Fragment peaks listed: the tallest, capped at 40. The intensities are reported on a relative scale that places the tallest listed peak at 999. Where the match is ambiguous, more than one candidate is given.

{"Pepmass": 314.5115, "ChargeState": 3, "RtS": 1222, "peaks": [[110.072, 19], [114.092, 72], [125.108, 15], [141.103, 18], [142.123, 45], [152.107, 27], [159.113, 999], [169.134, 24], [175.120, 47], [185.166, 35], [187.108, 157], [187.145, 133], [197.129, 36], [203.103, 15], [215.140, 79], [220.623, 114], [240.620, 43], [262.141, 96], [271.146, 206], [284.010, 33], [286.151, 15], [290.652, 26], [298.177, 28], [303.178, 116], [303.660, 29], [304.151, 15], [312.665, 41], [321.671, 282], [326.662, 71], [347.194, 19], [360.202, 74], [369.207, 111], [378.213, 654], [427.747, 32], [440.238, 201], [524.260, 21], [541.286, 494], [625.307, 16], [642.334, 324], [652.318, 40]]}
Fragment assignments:
175.120,y1 +R
303.178,y2 +Q
440.238,y3 +H
220.623,y3++
541.286,y4 +T
271.146,y4++
642.334,y5 +T
321.671,y5++
378.213,y6++ +L
427.747,y7++ +V
187.108,b2 +SV
286.151,y2-NH3
524.260,y4-NH3
262.141,y4-H2O++
625.307,y5-NH3
312.665,y5-H2O++
369.207,y6-H2O++
159.113,a2
187.145,internal LT-CO
197.129,internal LT-H2O
203.103,internal TT
215.140,internal LT
110.072,immonium H
Putative IDs:
1. SVLTTHQR 0.99
Mods: none
Chemical formula: C39H68N14O13
Monoisotopic mass: 940.5090 Da
Error: +3.9 ppm
Matched intensity: 87%
Protein's organism: Homo sapiens
Residues whose order the peaks leave open: none

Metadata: The sample is from Homo sapiens. The proteins underwent trypsin digestion. MS/MS fragmentation: HCD.